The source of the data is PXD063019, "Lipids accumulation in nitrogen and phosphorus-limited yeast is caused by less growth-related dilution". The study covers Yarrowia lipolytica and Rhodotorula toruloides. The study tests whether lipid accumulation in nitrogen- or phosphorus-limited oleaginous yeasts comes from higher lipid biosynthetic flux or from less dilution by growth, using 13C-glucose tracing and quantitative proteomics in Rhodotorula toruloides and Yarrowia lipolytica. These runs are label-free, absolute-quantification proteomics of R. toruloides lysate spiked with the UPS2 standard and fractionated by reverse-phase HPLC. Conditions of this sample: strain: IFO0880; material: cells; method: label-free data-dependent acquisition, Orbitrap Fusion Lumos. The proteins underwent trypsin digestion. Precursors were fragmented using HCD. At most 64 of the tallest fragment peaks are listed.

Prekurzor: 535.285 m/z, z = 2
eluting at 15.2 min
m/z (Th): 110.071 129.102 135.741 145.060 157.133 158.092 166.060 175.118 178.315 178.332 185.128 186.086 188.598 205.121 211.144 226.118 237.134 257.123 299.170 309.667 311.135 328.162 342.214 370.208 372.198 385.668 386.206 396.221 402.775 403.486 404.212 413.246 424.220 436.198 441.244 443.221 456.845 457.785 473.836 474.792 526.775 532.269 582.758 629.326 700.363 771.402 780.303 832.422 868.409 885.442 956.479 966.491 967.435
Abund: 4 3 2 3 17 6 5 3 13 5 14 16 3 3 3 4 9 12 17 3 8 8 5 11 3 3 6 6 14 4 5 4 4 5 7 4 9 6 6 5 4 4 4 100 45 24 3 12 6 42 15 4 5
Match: LANAAPQEQK
Match confidence: 0.99
Modifications: none
Calculated monoisotopic mass: 1068.5564 Da
Share of listed intensity explained: 71%
Precursor neutral mass: 1068.555 Da
Specificity: one end was not made by the enzyme
Order taken from the database: E8-K10
Peak identities:
- y5, 629.326
- y6, 700.363
- y8, 885.442
- y7, 771.402
- a2, 157.133
- b3, 299.170
- internal AN, 186.086
- y9, 956.479
- b2, 185.128
- internal ANA, 257.123
- b4, 370.208
- internal ANAA, 328.162
- b5, 441.244
- y8-17, 868.409
- internal AN-28, 158.092
- y7^2, 386.206
- a4, 342.214
- y3, 404.212
- y8^2, 443.221
- precursor-17^2, 526.775
- y4, 532.269
- b5-17, 424.220
- internal PQ, 226.118
- y1-18, 129.102